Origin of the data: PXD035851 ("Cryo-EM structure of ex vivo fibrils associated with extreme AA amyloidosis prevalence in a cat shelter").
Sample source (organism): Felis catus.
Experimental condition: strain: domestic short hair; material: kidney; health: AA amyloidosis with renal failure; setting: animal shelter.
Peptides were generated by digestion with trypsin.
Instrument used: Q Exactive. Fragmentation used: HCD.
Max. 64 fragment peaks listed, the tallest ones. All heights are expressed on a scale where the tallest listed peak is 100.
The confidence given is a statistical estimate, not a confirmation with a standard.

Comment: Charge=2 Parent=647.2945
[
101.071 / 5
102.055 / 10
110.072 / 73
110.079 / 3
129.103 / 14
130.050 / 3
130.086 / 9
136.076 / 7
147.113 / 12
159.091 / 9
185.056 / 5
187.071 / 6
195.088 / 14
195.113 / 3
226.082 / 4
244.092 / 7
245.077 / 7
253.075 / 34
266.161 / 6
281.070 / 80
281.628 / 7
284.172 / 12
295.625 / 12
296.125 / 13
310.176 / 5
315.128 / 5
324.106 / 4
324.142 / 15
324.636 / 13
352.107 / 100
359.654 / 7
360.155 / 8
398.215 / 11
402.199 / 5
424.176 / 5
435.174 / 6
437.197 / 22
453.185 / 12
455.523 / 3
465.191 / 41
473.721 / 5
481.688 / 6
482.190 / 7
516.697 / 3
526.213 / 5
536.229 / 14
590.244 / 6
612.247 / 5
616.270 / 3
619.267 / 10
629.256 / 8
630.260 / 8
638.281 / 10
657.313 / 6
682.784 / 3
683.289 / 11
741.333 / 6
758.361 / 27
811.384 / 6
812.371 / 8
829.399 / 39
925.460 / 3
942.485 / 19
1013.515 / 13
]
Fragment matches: y1 (147.113); y2 (284.172); y3 (398.215); y5 (657.313); y6 (758.361); y7 (829.399); y8 (942.485); y9 (1013.515); b2 (281.070); b3 (352.107); b4 (465.191); b5 (536.229); y1-H2O (129.103); y1-NH3 (130.086); y2-H2O (266.161); y6-NH3 (741.333); y7-H2O (811.384); y7-NH3 (812.371); y8-NH3 (925.460); b6-H2O (619.267); a2 (253.075); a4 (437.197); imm(H) (110.072)
Possible peptides:
* C(+39.99)HALATC(+57.02)VNHK | medium, 75%
Observed mass: 1292.574 Da